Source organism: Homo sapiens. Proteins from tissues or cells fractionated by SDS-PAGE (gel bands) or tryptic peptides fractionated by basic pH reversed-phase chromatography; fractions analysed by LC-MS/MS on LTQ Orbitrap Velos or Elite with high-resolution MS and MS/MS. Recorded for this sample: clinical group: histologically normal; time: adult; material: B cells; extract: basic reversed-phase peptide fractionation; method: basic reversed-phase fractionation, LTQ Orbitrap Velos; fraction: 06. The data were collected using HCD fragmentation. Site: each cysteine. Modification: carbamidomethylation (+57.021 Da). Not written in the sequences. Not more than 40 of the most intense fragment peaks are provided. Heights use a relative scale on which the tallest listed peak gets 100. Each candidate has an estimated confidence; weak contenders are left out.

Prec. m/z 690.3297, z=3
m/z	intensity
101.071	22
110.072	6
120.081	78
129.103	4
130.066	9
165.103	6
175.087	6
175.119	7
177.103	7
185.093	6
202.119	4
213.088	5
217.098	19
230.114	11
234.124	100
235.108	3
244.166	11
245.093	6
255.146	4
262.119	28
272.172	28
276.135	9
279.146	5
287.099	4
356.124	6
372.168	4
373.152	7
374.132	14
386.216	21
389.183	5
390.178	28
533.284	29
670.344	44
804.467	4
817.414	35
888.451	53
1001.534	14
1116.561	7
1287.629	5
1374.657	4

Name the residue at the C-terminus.
The residue is arginine (R).

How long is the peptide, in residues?
Its length is 18 residues.

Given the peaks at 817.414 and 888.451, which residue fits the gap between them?
A gap of 71.037 fits alanine (A), residue mass 71.037.

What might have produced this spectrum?
1. NFQTGFSGNDIAFHFNPR (99%)

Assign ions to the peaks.
m/z 101.07: imm. Q
m/z 110.07: imm. H
m/z 120.08: imm. F
m/z 175.12: y1
m/z 202.12: internal QT-CO
m/z 217.10: internal FS-H2O
m/z 230.11: internal QT
m/z 234.12: a2
m/z 235.11: internal FS
m/z 245.09: b2-NH3
m/z 255.15: y2-NH3
m/z 262.12: b2
m/z 272.17: y2
m/z 276.14: internal FQ
m/z 287.10: internal GND
m/z 372.17: b3-H2O
m/z 373.15: b3-NH3
m/z 374.13: internal SGND
m/z 386.22: y3
m/z 390.18: b3
m/z 533.28: y4
m/z 670.34: y5
m/z 817.41: y6
m/z 888.45: y7
m/z 1001.53: y8
m/z 1116.56: y9
m/z 1287.63: y11
m/z 1374.66: y12